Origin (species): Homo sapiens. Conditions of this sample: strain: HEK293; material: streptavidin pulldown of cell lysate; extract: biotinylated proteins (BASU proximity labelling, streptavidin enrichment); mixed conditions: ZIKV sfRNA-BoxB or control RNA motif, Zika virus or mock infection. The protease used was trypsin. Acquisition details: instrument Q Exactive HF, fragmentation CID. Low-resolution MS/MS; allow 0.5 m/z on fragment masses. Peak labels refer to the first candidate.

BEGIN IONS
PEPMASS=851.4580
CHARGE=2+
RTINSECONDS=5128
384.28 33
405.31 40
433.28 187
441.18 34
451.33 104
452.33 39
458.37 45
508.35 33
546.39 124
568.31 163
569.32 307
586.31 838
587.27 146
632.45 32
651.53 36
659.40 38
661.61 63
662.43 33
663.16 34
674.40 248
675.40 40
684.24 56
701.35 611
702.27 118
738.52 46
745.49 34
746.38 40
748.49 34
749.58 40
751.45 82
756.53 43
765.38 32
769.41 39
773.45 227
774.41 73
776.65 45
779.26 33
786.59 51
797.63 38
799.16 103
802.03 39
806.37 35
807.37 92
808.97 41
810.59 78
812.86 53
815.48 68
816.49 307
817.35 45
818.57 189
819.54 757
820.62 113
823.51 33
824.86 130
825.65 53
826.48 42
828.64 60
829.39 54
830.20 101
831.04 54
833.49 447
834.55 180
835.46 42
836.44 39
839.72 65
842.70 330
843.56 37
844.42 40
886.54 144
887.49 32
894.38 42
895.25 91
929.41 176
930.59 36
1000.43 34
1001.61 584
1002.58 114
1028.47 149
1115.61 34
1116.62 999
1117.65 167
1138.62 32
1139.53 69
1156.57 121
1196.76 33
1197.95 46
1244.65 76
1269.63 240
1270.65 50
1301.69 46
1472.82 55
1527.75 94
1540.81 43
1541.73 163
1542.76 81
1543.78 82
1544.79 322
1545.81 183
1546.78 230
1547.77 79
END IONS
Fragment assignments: 384.28 y_3-17; 405.31 a_1; 433.28 b_1; 441.18 y_4-17; 458.37 y_4; 546.39 b_2; 568.31 y_5-18; 586.31 y_5; 587.27 y_5 M+1; 674.40 b_3; 675.40 b_3 M+1; 684.24 y_6-17; 701.35 y_6; 702.27 y_6 M+1; 745.49 a_4; 756.53 b_4-17; 773.45 b_4; 774.41 b_4 M+1; 816.49 y_7; 817.35 y_7 M+1; 842.70 p-18(2+); 886.54 b_5; 887.49 b_5 M+1; 929.41 y_8; 930.59 y_8 M+1; 1001.61 b_6; 1002.58 b_6 M+1; 1028.47 y_9; 1116.62 b_7; 1117.65 b_7 M+1; 1138.62 y_10-18; 1139.53 y_10-17; 1156.57 y_10; 1244.65 b_8; 1269.63 y_11; 1270.65 y_11 M+1; 1301.69 b_9; 1527.75 b_11
Top candidate: [TMTpro]-QLQVLDDQGPER - almost certain, 99%
Modified residues: a TMTpro tag on the N-terminus
Calculated monoisotopic mass: 1700.9018 Da
Precursor error: -0.2 ppm
Explained intensity: 55%
Backbone bonds with an ion: 10 of 11
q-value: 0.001
Organism: Homo sapiens
Measured neutral mass: 1700.901 Da
Residues the ladder does not order: P10-E11